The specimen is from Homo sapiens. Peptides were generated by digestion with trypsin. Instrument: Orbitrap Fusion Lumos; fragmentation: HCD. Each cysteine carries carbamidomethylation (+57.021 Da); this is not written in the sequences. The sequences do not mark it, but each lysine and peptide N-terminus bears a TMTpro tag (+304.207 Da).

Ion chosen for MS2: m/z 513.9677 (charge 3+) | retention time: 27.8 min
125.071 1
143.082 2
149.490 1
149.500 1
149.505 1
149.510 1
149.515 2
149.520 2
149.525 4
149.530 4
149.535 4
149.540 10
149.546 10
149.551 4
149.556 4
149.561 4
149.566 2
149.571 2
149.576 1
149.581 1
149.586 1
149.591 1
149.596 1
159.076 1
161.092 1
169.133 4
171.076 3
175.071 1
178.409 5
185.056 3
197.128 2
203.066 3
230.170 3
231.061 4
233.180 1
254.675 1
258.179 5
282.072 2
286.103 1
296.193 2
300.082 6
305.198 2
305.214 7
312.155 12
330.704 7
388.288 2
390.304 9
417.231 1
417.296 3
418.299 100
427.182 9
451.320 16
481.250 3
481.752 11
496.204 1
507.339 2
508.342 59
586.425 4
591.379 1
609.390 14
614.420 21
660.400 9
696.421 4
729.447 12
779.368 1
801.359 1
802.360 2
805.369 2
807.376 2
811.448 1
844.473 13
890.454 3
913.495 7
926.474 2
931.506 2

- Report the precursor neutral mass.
  Result 1538.881 Da; calc: (m/z − 1.00728) × 3.

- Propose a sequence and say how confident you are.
  LPVDDSTGK
Confidence in the match: 0.99

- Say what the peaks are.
  451.32 -> y1, 508.34 -> y2, 254.68 -> y2^2+, 609.39 -> y3, 305.20 -> y3^2+, 696.42 -> y4, 811.45 -> y5, 926.47 -> y6, 418.30 -> b1, 614.42 -> b3, 729.45 -> b4, 844.47 -> b5, 931.51 -> b6, 591.38 -> y3-H2O, 296.19 -> y3-H2O^2+, 913.50 -> b6-H2O, 390.30 -> a1, 586.43 -> a3, 159.08 -> internal TG, 169.13 -> internal PV-CO, 175.07 -> internal DS-CO, 185.06 -> internal DS-H2O, 197.13 -> internal PV, 203.07 -> internal DS, 231.06 -> internal DD, 312.16 -> internal PVD, 427.18 -> internal PVDD, 305.21 -> intact tag

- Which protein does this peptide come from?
  Kanadaptin (SLC4A1AP, Q9BWU0), residues 349 to 357.

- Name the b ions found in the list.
  b1, b3, b4, b5 and b6.

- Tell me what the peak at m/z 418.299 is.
  The ion at m/z 418.299 is b1, corresponding to the first residue (L), charge 1+.

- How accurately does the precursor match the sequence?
  Since the calculated m/z is 513.9673, the error works out to +0.7 ppm.